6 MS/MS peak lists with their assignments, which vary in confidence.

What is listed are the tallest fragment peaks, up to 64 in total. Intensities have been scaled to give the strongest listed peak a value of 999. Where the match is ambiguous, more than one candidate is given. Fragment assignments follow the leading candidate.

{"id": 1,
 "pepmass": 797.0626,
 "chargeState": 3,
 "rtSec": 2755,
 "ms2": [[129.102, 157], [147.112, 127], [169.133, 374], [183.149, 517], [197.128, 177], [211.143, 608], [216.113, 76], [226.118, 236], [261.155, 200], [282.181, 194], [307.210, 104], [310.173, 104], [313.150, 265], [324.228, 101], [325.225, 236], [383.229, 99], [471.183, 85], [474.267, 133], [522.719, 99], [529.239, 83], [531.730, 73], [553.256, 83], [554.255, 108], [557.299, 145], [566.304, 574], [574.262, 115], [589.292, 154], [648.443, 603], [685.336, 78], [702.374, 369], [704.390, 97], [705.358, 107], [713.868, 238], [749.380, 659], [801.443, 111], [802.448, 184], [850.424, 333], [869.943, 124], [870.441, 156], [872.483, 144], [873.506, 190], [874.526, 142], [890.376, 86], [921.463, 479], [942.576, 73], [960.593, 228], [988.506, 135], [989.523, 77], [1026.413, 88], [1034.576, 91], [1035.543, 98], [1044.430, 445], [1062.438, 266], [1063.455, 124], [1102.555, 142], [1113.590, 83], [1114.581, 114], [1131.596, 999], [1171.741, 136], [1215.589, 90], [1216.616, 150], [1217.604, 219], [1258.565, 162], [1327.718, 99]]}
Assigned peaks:
147.112 → y1+
310.173 → y2+
553.256 → y4+
749.380 → y6+
850.424 → y7+
921.463 → y8+
1131.596 → y10+
566.304 → y10++
1327.718 → y12+
574.262 → b6+
1062.438 → b11+
1258.565 → b13+
129.102 → y1-H2O+
1113.590 → y10-H2O+
1114.581 → y10-NH3+
557.299 → y10-H2O++
313.150 → b4-H2O+
1044.430 → b11-H2O+
282.181 → int(PLA)
383.229 → int(PLAT)
Best match: TGTAWGSGD[+57.0215]ATPVPLATPVNEYK, long shot, 35%; or other, likely, 65%

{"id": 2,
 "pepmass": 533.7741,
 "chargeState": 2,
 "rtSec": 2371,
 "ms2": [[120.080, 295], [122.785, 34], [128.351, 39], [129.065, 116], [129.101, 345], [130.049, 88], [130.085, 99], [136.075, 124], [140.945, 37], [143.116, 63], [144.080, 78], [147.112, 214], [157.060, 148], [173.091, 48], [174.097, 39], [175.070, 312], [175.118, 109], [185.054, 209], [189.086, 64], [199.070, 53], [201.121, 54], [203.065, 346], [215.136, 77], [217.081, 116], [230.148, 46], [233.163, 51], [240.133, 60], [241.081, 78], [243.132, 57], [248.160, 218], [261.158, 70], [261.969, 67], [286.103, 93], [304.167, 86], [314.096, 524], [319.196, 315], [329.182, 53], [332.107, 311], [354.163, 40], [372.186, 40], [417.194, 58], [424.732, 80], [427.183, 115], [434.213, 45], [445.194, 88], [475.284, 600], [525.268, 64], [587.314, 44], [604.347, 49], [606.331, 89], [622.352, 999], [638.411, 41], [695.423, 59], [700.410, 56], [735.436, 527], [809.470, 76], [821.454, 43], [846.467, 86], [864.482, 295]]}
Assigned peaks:
147.112 → y1+
248.160 → y2+
319.196 → y3+
475.284 → y5+
622.352 → y6+
735.436 → y7+
864.482 → y8+
203.065 → b2+
332.107 → b3+
445.194 → b4+
129.101 → y1-H2O+
130.085 → y1-NH3+
230.148 → y2-H2O+
604.347 → y6-H2O+
846.467 → y8-H2O+
185.054 → b2-H2O+
314.096 → b3-H2O+
427.183 → b4-H2O+
175.070 → a2+
417.194 → a4+
173.091 → int(AT)
189.086 → int(SE-CO)
199.070 → int(SE-H2O)
215.136 → int(EL-CO)
217.081 → int(SE)
233.163 → int(LF-CO)
243.132 → int(EL)
261.158 → int(LF)
304.167 → int(FGV)
329.182 → int(GVAT)
120.080 → F immonium
Best match: N[+0.9840]SELFGVATK, near certain, 98%

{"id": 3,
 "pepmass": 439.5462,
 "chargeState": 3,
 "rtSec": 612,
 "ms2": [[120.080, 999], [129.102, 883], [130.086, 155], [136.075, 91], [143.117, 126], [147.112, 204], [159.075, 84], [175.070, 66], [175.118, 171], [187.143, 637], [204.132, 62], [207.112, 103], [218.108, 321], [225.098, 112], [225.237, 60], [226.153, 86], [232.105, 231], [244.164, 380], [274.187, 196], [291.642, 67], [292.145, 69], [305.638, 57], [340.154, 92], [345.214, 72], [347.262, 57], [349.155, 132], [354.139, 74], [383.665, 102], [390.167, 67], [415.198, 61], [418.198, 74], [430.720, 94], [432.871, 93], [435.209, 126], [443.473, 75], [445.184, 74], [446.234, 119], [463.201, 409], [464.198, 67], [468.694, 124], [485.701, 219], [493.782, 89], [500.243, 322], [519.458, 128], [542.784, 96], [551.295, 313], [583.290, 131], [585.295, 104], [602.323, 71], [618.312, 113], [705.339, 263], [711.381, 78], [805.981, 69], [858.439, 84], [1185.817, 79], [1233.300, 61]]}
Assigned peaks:
147.112 → y1+
244.164 → y2+
345.214 → y3+
618.312 → y6+
705.339 → y7+
225.098 → b2+
463.201 → b4+
232.105 → b4++
305.638 → b5++
349.155 → b6++
485.701 → b9++
129.102 → y1-H2O+
130.086 → y1-NH3+
226.153 → y2-H2O+
418.198 → y8-NH3++
340.154 → b6-H2O++
383.665 → b7-H2O++
435.209 → a4+
432.871 → precursor-H2O+++
120.080 → F immonium
Best match: HSTHFSSADTPK picked at isotope +2, very likely, 90%

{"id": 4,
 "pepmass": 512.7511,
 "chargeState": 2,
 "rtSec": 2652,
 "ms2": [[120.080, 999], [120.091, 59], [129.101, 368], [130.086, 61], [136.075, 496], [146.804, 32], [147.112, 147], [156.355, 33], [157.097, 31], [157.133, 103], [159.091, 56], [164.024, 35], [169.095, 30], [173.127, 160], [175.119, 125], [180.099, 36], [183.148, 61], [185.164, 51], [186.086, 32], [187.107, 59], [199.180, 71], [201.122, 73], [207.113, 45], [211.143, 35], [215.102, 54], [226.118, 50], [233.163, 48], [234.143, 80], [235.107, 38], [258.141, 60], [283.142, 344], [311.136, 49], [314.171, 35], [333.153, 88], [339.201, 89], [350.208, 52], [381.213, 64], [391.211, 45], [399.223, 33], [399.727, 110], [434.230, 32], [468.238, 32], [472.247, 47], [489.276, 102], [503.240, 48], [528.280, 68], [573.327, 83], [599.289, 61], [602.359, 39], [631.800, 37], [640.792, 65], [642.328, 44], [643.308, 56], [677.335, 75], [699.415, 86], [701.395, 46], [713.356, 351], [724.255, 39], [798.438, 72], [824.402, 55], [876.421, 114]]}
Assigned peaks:
147.112 → y1+
234.143 → y2+
381.213 → y3+
528.280 → y4+
642.328 → y5+
713.356 → y6+
876.421 → y7+
311.136 → b2+
129.101 → y1-H2O+
130.086 → y1-NH3+
283.142 → a2+
503.240 → precursor-H2O++
186.086 → int(AN)
207.113 → int(YA-CO)
235.107 → int(YA)
333.153 → int(ANF)
120.080 → F immonium
136.075 → Y immonium
Best match: FYANFFSK picked at isotope +1, near certain, 99%

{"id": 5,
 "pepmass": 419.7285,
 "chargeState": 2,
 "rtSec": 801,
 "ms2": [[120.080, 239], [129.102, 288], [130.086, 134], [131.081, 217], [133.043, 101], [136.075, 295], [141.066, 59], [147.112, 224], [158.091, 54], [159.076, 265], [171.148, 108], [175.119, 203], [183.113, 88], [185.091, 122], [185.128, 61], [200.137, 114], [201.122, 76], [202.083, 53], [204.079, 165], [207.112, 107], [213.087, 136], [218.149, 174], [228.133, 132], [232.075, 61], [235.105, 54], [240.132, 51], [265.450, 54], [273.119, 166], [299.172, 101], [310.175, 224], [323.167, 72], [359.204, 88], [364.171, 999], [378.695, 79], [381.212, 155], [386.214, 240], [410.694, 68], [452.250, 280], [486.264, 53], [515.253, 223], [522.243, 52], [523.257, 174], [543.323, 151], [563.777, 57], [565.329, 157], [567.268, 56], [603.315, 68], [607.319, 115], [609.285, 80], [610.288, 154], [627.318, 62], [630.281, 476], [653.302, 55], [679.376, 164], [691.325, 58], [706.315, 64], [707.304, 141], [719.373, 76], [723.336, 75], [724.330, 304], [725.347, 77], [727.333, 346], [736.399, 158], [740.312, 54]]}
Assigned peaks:
147.112 → y1+
218.149 → y2+
381.212 → y3+
452.250 → y4+
565.329 → y5+
679.376 → y6+
736.399 → y7+
159.076 → b2+
273.119 → b3+
129.102 → y1-H2O+
130.086 → y1-NH3+
200.137 → y2-H2O+
201.122 → y2-NH3+
719.373 → y7-NH3+
141.066 → b2-H2O+
131.081 → a2+
299.172 → int(NIA)
136.075 → Y immonium
Best match: TGNIAYAK picked at isotope +1, near certain, 99%

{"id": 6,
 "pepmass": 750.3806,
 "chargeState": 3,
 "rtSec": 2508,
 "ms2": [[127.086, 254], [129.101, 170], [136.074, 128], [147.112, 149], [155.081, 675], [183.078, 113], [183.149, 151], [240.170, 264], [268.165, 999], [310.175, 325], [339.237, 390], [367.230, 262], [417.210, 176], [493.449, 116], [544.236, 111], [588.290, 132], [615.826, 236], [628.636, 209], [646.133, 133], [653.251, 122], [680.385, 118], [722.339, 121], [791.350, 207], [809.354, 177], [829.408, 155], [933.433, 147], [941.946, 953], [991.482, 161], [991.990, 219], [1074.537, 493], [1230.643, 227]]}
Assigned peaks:
147.112 → y1+
310.175 → y2+
1074.537 → y9+
1230.643 → y10+
615.826 → y10++
941.946 → y15++
991.482 → y16++
155.081 → b2+
268.165 → b3+
367.230 → b4+
588.290 → b10++
129.101 → y1-H2O+
933.433 → y15-NH3++
127.086 → a2+
240.170 → a3+
339.237 → a4+
653.251 → int(PEFC[+47.9847]K)
809.354 → int(PEFC[+47.9847]KR)
136.074 → Y immonium
991.990 → y16++ isotope
Best match: GPIVPEFC[+47.9847]KRPEPNDLVYK, long shot, 35%; or other, likely, 65%

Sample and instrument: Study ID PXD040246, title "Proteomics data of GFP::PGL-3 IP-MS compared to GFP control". Organism(s): Caenorhabditis elegans. Sample details: material: embryos; treatment: heat stress (26 °C); extract: GFP-Trap immunoprecipitation. The enzyme used for digestion was trypsin. Run on Orbitrap Exploris 480, fragmented with HCD.